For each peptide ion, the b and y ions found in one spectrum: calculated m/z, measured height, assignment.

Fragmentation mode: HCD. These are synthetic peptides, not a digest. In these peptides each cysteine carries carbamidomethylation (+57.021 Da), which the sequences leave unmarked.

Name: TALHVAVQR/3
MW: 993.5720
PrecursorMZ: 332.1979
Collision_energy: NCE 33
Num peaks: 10
173.0921 6 b2
175.1190 57 y1
303.1775 12 y2
355.2088 34 y6 2+
402.2459 19 y3
411.7509 1 y7 2+
423.2350 6 b4
473.2831 100 y4
572.3515 97 y5
709.4104 17 y6

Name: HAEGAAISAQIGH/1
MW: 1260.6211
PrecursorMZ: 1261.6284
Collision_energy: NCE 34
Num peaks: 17
156.0768 18 y1
209.1033 27 b2
213.0982 27 y2
326.1823 18 y3
338.1459 19 b3
395.1674 13 b4
466.2045 49 b5
537.2416 100 b6
612.3100 31 y6
650.3256 57 b7
725.3940 15 y7
737.3577 28 b8
808.3948 36 b9
936.4534 75 b10
1049.5375 32 b11
1106.5588 21 b12
1124.5695 14 y12

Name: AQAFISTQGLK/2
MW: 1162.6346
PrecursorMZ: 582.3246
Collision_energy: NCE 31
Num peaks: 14
147.1128 12 y1
200.1030 100 b2
260.1969 2 y2
271.1401 51 b3
317.2183 8 y3
373.7240 1 y7 2+
418.2085 9 b4
445.2769 7 y4
531.2925 2 b5
546.3246 10 y5
633.3566 52 y6
746.4407 42 y7
893.5091 47 y8
964.5462 91 y9

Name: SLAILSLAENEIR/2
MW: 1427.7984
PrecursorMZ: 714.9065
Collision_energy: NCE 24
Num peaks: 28
175.1190 13 y1
201.1234 31 b2
272.1605 100 b3
288.2030 11 y2
385.2445 79 b4
417.2456 4 y3
422.7298 1 y7 2+
466.2458 1 y8 2+
498.3286 25 b5
522.7878 5 y9 2+
531.2885 14 y4
579.3299 6 y10 2+
585.3607 11 b6
614.8484 3 y11 2+
660.3311 28 y5
671.3904 1 y12 2+
698.4447 3 b7
731.3682 59 y6
769.4818 2 b8
844.4523 24 y7
898.5244 1 b9
931.4843 70 y8
1012.5673 1 b10
1044.5684 52 y9
1141.6100 2 b11
1157.6525 9 y10
1228.6896 7 y11
1254.6940 1 b12

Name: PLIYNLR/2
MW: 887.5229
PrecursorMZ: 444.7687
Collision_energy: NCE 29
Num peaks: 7
175.1190 29 y1
211.1441 57 b2
288.2030 40 y2
402.2459 6 y3
565.3093 49 y4
678.3933 100 y5
791.4774 33 y6

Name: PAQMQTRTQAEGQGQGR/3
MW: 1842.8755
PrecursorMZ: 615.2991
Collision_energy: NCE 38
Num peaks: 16
169.0972 21 b2
175.1190 6 y1
232.1404 4 y2
297.1557 29 b3
417.2205 7 y4
594.2974 8 y11 2+
602.3005 20 y6
644.8213 14 y12 2+
708.8505 27 y13 2+
731.3431 12 y7
774.3708 54 y14 2+
802.3802 8 y8
838.4001 79 y15 2+
873.9186 100 y16 2+
930.4388 5 y9
1031.4865 9 y10

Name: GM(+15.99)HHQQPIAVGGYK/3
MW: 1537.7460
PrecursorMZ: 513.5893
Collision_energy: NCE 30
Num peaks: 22
147.1128 30 y1
240.0946 5 b4 2+
304.1239 11 b5 2+
310.1761 6 y2
367.1976 6 y3
368.1532 72 b6 2+
402.7343 41 y8 2+
416.6796 22 b7 2+
424.2191 35 y4
473.2216 21 b8 2+
479.1820 15 b4
508.7402 15 b9 2+
523.2875 27 y5
558.2744 5 b10 2+
594.3246 100 y6
599.3224 6 y11 2+
607.2405 18 b5
615.2958 9 b12 2+
667.8518 15 y12 2+
707.4086 24 y7
735.2991 30 b6
804.4614 84 y8

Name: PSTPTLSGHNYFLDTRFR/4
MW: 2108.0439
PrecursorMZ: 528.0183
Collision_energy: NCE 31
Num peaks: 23
175.1190 4 y1
185.0921 17 b2
286.1397 7 b3
290.1717 100 y4 2+
322.1874 1 y2
456.8984 4 y10 3+
484.2402 2 b5
504.9163 4 y12 3+
542.6110 9 y13 3+
559.2931 6 y8 2+
576.2935 8 y14 3+
579.3362 7 y4
597.3243 2 b6
608.6444 66 y15 3+
616.3146 17 y9 2+
684.8440 5 y10 2+
708.3513 2 b13 2+
713.3547 11 y11 2+
756.8707 27 y12 2+
765.8648 5 b14 2+
813.4128 16 y13 2+
863.9366 18 y14 2+
912.4630 11 y15 2+

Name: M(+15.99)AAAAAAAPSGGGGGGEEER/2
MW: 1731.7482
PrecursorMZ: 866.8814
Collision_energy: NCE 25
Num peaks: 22
219.0798 6 b2
290.1169 9 b3
304.1616 1 y2
361.1540 13 b4
432.1911 14 b5
433.2041 1 y3
503.2282 17 b6
544.7338 2 y12 2+
574.2654 27 b7
645.3025 22 b8
686.8080 1 y16 2+
790.3326 2 y8
847.3541 2 y9
904.3755 3 y10
991.4075 2 y11
1088.4603 100 y12
1159.4974 38 y13
1230.5345 25 y14
1301.5717 19 y15
1372.6088 15 y16
1443.6459 9 y17
1514.6830 2 y18

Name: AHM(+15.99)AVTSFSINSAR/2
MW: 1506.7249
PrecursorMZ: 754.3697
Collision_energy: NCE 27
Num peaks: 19
175.1190 3 y1
209.1033 100 b2
333.1881 2 y3
356.1387 41 b3
427.1758 33 b4
447.2310 16 y4
526.2442 36 b5
560.3151 3 y5
627.2919 8 b6
647.3471 15 y6
650.3217 2 y12 2+
714.3239 3 b7
718.8512 31 y13 2+
794.4155 14 y7
881.4476 30 y8
982.4952 88 y9
1081.5636 43 y10
1152.6007 68 y11
1299.6361 72 y12

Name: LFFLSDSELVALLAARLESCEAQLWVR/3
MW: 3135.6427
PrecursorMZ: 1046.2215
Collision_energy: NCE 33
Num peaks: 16
175.1190 26 y1
261.1598 89 b2
408.2282 40 b3
844.9305 19 y14 2+
901.4725 16 y15 2+
901.4890 16 y7
958.0145 19 y16 2+
993.5331 52 y17 2+
1043.0673 48 y18 2+
1099.6094 20 y19 2+
1164.1306 12 y20 2+
1207.6466 44 y21 2+
1265.1602 24 y22 2+
1308.6761 100 y23 2+
1365.2181 42 y24 2+
1438.7524 25 y25 2+

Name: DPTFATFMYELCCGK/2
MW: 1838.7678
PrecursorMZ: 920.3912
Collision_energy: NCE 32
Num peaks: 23
147.1128 6 y1
204.1343 11 y2
213.0870 32 b2
314.1347 95 b3
364.1649 55 y3
461.2031 27 b4
465.1964 2 y7 2+
524.1956 100 y4
532.2402 59 b5
633.2878 25 b6
637.2796 75 y5
766.3222 51 y6
780.3563 10 b7
862.8777 2 y14 2+
911.3968 11 b8
929.3856 86 y7
1060.4260 80 y8
1074.4601 3 b9
1207.4945 75 y9
1308.5421 88 y10
1379.5792 71 y11
1526.6477 19 y12
1627.6953 5 y13